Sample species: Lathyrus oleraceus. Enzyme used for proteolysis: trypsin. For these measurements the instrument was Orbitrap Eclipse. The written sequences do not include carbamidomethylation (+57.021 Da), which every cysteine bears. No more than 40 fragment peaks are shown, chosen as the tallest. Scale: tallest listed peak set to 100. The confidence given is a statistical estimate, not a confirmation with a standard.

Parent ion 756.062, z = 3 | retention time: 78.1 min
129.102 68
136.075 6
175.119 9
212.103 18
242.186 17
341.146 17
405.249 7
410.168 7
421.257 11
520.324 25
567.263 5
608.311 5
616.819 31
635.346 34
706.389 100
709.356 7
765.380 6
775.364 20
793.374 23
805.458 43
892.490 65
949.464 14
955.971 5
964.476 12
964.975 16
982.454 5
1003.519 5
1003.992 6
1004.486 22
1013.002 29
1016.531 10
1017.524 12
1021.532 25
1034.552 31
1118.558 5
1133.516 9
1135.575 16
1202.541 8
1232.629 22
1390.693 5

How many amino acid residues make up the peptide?
Peptide length = 21 residues.

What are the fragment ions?
y1 +R (175.119), y3 +FV (421.257), y4 +V (520.324), y5 +D (635.346), y6 +A (706.389), y7 +V (805.458), y8 +S (892.490), y9 +E (1021.532), y10 +N (1135.575), y11 +P (1232.629), y11 2+ (616.819), y13 +GT (1390.693), y18 2+ (964.476), y19 2+ +P (1013.002), b2 +IK (242.186), b10 (1034.552), y9-H2O (1003.519), y10-NH3 (1118.558), y11-NH3 2+ (608.311), y19-H2O 2+ (1003.992), b10-NH3 (1017.524), int(PN) (212.103), int(PNE) (341.146), int(PPPI) (405.249), y18 2+ 13C (964.975)

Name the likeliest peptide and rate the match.
IKPPPIDDGTPNESVADVFVR
Certainty: confident, 99%

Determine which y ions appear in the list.
y1, y3, y4, y5, y6, y7, y8, y9, y10, y11, y13, y18 and y19.

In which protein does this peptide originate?
Phosphoglycerate mutase family protein (KIW84_041825, A0A9D4X9C5, Pisum sativum), residues 208 to 228.

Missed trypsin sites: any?
No site was missed.

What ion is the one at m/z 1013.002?
The m/z 1013.002 peak is y19 2+, meaning the last 19 residues (PPPIDDGTPNESVADVFVR), charge 2+.